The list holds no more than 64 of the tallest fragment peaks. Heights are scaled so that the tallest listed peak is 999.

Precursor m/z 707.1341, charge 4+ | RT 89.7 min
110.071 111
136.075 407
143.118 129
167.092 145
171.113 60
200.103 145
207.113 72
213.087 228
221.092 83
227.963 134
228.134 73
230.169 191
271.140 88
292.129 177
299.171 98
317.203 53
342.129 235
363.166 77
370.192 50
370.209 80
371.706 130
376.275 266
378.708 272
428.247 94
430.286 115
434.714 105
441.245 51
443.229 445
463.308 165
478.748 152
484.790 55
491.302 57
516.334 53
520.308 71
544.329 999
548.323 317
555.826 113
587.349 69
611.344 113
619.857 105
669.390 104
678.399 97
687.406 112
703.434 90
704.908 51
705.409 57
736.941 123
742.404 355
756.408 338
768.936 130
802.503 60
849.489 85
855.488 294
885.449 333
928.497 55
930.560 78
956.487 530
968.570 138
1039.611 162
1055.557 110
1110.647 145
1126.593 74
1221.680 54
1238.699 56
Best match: (+229.16)-SINPDEAVAYGAAVQAAILH(+57.02)GDK(+229.16) 90%
Theoretical neutral mass: 2824.5125 Da
Precursor error: -1.8 ppm
Share of listed intensity explained: 77%
Bonds covered: 20 of 22
Order taken from the database: P4-D5, G11-A12
Explained peaks:
  376.28 y1 +K(+229.16)
  491.30 y2 +D
  548.32 y3 +G
  742.40 y4 +H(+57.02)
  371.71 y4^2+
  855.49 y5 +L
  428.25 y5^2+
  968.57 y6 +I
  484.79 y6^2+
  1039.61 y7 +A
  520.31 y7^2+
  1110.65 y8 +A
  555.83 y8^2+
  1238.70 y9 +Q
  619.86 y9^2+
  669.39 y10^2+ +V
  704.91 y11^2+ +A
  768.94 y13^2+ +GA
  317.20 b1 +(+229.16)-S
  430.29 b2 +I
  544.33 b3 +N
  756.41 b5 +PD
  885.45 b6 +E
  956.49 b7 +A
  1055.56 b8 +V
  1126.59 b9 +A
  1221.68 y9-NH3
  611.34 y9-NH3^2+
  516.33 a3
  928.50 a7
  143.12 internal-AV-CO
  171.11 internal-AV
  200.10 internal-QA
  213.09 internal-PD
  221.09 internal-YG
  228.13 internal-IN
  271.14 internal-QAA
  292.13 internal-AYG
  299.17 internal-AVQ
  342.13 internal-PDE
  363.17 internal-AYGA
  370.21 internal-AAVQ
  110.07 imm H
  136.08 imm Y
  230.17 cleaved tag
  705.41 y11^2+ isotope

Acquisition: The sample was prepared from Drosophila melanogaster. Conditions of this sample: material: embryos; time: 18-24 h after egg laying; extract: anti-HA immunoprecipitation; mixed conditions: BRWD3-HA IP and Oregon-R control IP, 3 replicates each. Proteolysis: trypsin. Fragmentation by HCD; spectra measured on Orbitrap Fusion.